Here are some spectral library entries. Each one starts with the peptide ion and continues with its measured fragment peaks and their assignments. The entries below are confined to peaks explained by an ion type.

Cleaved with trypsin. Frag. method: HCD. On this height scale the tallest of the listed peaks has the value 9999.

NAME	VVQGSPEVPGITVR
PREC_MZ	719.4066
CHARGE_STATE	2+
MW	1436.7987
m/z,norm. int.,Annotation
101.072,1372,Imm-Q
158.093,219,y1-NH3
171.149,2990,a2
173.129,216,internal-TV-CO
175.119,1876,y1
186.088,1300,internal-QG
197.129,230,internal-VP
199.108,234,internal-PE-CO
199.144,1348,b2
201.124,1126,internal-TV
227.103,1550,internal-PE
228.135,653,internal-VQ
229.118,564,internal-EV
255.109,974,internal-QGS-H2O
273.119,1023,internal-QGS
274.188,204,y2
314.135,220,internal-SPE
326.171,507,internal-PEV
327.203,854,b3
372.188,275,internal-VQGS
375.235,594,y3
384.225,231,b4
443.262,195,a5
453.246,249,b5-H2O
471.256,215,b5
611.332,462,y12-H2O^2
625.365,205,y6-NH3
642.394,6757,y6
741.464,1468,y7
870.501,574,y8
967.558,9999,y9
1054.593,1189,y10
1093.598,448,y11-H2O
1111.612,4240,y11
1222.642,629,y12-NH3
1239.661,925,y12
END
Posterior probability: 99%

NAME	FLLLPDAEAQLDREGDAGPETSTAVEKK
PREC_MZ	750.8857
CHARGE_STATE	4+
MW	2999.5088
m/z,norm. int.,Annotation
120.081,4030,Imm-F
129.103,2207,y1-H2O
130.087,532,y1-NH3
143.118,947,internal-AV-CO
147.113,953,y1
171.113,663,internal-AV
185.092,1276,internal-PD-CO
199.181,1765,internal-LL-CO
213.087,2142,internal-PD
227.104,575,internal-PE
227.176,1376,internal-LL
233.165,7026,a2
242.151,514,internal-QL
261.160,9999,b2
275.208,1226,y2
284.124,1650,internal-PDA
313.188,730,internal-AQL
338.209,590,y6^2
357.179,522,internal-QLD
374.244,5082,b3
404.252,630,y3
413.168,1161,internal-PDAE
484.205,673,internal-PDAEA
545.294,634,y10^2
573.807,573,y11^2
762.438,850,y7
838.737,1373,y24^3
863.483,1051,y8
895.435,652,y17^2
951.976,597,y18^2
1051.522,1135,y20^2
1089.578,850,y10
1116.041,804,y21^2
1151.563,665,y22^2
1209.078,1056,y23^2
1217.640,748,y12
1257.610,684,y24^2
END
Posterior probability: 99%